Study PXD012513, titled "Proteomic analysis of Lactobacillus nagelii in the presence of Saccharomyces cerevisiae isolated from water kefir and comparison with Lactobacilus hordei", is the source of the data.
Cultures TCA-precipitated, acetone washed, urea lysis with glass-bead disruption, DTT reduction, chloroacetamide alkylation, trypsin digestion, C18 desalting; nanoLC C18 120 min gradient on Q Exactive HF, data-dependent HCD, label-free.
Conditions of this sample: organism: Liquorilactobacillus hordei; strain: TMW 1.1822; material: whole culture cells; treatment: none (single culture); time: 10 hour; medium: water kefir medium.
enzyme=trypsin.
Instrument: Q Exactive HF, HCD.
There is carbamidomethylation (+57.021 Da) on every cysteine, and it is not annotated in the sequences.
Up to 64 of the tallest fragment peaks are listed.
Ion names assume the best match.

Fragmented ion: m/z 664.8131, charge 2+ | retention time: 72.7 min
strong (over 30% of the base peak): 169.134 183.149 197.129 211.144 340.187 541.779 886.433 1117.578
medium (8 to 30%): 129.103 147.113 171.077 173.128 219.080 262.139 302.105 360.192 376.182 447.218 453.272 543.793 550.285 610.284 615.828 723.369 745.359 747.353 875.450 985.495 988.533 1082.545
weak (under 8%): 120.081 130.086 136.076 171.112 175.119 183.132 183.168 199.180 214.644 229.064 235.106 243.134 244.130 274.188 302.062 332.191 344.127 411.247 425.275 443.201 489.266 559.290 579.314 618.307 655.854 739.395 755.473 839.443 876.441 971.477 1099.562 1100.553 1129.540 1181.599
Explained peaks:
y1	147.113
y3	332.191
y4	447.218
y5	610.284
y6	723.369
y7	886.433
y8	985.495
y9	1082.545
y9++	541.779
b3	344.127
b4	443.201
y1-H2O	129.103
y1-NH3	130.086
b2-H2O	229.064
a2	219.080
int(PVY)	360.192
Imm-Y	136.076
Top candidate: DMPVYLYDQGK
Reliability: very strong, 99%
Modified residues: none; Elemental formula: C60H89N13O19S; Monoisotopic mass: 1327.6118 Da; Error: -0.1 ppm; Share of listed intensity explained: 31%; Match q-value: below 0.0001; Measured neutral mass: 1327.612 Da; Order not fixed by the main ion series: D1-M2, Q9-G10